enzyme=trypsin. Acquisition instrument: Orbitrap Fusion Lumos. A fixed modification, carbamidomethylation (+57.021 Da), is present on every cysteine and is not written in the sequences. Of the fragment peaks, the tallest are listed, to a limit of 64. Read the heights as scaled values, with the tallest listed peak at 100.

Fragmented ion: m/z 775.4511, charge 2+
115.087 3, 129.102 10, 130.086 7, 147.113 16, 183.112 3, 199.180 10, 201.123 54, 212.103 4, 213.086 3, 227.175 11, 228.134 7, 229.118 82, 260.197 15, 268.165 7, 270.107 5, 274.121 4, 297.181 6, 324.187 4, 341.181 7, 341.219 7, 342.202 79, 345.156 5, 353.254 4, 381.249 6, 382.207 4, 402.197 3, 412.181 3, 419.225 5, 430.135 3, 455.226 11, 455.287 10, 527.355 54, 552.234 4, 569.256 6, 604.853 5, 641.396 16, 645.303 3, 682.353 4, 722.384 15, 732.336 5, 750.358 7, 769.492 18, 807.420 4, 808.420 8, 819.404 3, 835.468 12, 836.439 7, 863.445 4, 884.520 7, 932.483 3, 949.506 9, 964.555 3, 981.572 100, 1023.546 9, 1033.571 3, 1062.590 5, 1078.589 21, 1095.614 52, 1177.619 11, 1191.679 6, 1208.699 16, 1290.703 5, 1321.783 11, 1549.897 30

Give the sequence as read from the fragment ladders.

The 2+ precursor ion, m/z 775.4511, has neutral mass 1548.888 Da.

The y ions, taken from the C-terminus, build up from water plus a proton (19.018):
y1 147.113: +128.095 = K
y2 260.197: +113.084 = L/I
y? 527.355: +267.158 = an unresolved gap
y? 641.396: +114.041 = N
y? 769.492: +128.096 = K
y? 884.520: +115.028 = D
y? 981.572: +97.052 = P
y? 1095.614: +114.042 = N
y? 1208.699: +113.085 = L/I
y? 1321.783: +113.084 = L/I
How far from the last y ion to MH+? 228.11 = a gap that may be D + L/I, or E + V, or M + P (this step gives no order)

b series, N-terminal end first, starting from the mass of a proton (1.007):
b2 229.118: +228.111 = a gap that may be D + L/I, or E + V, or M + P (this step gives no order)
b3 342.202: +113.084 = L/I
b4 455.287: +113.085 = L/I
b? 1023.546: +568.259 = an unresolved gap
b? 1177.619: +154.073 = a gap that may be G + P (this step gives no order)
b? 1290.703: +113.084 = L/I
Step from the last b ion to MH+ less water: 241.18 = a gap that may be K + L/I (this step gives no order)

The steps fix (228.111 Da)LLNPDKN(154.073 Da)LLK, where a mass stands for residues that they leave open. Any L could be I.

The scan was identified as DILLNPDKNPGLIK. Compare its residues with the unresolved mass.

228.111 = DI (calculated 228.111)
154.073 = PG (calculated 154.074)
Total: 1548.888 Da calculated, 1548.888 Da from the precursor.

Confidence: near certain, 99%
Explained peaks: {"y1": 147.113, "y2": 260.197, "y5": 527.355, "y6": 641.396, "y7": 769.492, "y8": 884.520, "y9": 981.572, "y10": 1095.614, "y11": 1208.699, "y11²⁺": 604.853, "y12": 1321.783, "b2": 229.118, "b3": 342.202, "b4": 455.287, "b9": 1023.546, "b11": 1177.619, "b12": 1290.703, "y1-H2O": 129.102, "y1-NH3": 130.086, "y10-NH3": 1078.589, "y11-NH3": 1191.679, "a2": 201.123, "p": 1549.897, "internal IL-CO": 199.180, "internal NP": 212.103, "internal PD": 213.086, "internal IL": 227.175, "internal LN": 228.134, "internal PGL": 268.165, "internal PDK": 341.181, "internal LLN": 341.219, "internal PGLI": 381.249, "internal NPGL": 382.207, "internal NPDK": 455.226}